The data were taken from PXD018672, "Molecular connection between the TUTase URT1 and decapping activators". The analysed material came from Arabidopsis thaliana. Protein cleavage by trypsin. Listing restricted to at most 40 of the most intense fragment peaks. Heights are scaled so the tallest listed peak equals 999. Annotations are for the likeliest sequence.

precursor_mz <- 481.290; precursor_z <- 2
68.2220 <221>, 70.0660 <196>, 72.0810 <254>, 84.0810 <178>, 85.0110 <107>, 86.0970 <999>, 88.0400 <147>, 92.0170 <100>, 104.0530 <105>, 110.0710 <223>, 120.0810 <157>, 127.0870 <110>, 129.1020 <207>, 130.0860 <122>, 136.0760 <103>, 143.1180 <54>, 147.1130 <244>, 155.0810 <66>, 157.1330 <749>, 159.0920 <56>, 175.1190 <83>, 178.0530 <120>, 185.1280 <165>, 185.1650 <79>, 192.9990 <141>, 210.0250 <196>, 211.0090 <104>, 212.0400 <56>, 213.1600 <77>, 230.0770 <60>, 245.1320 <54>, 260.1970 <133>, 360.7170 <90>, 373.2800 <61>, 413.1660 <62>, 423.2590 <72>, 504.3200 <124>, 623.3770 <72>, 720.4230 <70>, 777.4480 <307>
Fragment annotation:
- imm. L/I, 86.0970
- a2, 157.1330
- y7, 777.4480
- y1, 147.1130
- y1-18, 129.1020
- imm. P, 70.0660
- imm. K-17, 84.0810
- b2, 185.1280
- y2, 260.1970
- y1-17, 130.0860
- internal GP-28, 127.0870
- imm. Y, 136.0760
- y6(2+), 360.7170
- y3, 423.2590
- y5, 623.3770
- y6, 720.4230
- internal GP, 155.0810
Interpretation: ALGPSIYLK
How sure: 0.99
Other candidates: none
Mods: none | Molecular formula: C46H76N10O12 | Share of listed intensity explained: 59%